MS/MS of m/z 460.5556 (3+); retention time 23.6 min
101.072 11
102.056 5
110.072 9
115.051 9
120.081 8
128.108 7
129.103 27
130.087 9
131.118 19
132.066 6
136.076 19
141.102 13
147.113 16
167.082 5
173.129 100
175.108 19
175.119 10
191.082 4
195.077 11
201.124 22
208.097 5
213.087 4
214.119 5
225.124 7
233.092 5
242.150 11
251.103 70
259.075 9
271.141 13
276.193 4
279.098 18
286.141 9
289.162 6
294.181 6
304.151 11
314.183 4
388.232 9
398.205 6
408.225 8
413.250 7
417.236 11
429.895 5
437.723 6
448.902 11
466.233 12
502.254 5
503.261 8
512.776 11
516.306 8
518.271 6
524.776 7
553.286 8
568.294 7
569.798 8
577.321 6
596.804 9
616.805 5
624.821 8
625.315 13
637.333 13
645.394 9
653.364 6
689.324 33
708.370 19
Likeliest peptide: DYVAK(gg)GEDVNR
Certainty: near certain, 99%
Modifications: a diglycine remnant of ubiquitin on K5
Chemical formula: C57H90N18O22
Explained intensity: 25%
Cleavages seen: 7 of 10
Source protein: Myotrophin (MTPN, P58546)
Location: 20-30
Observed mass: 1378.645 Da
Residues whose order the peaks leave open: D1-Y2, V3-A4, G6-E7
Ions assigned:
102.056,immonium E
136.076,immonium Y
175.119,y1
251.103,a2
279.098,b2
289.162,y2
388.232,y3
413.250,internal VAK(gg)
466.233,y7²⁺
503.261,y4
689.324,y6

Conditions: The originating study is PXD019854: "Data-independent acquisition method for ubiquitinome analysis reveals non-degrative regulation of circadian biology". Sample source (organism): Homo sapiens. Experimental condition: strain: U2OS; material: cells; treatment: MG132 (proteasome inhibitor); dose: 10 µM; time: 4 h; medium: DMEM with 10% fetal bovine serum; extract: diGly (K-ε-GG) antibody enrichment; fraction: pool P1. Protein cleavage by trypsin. MS instrument: Q Exactive | fragmentation: HCD.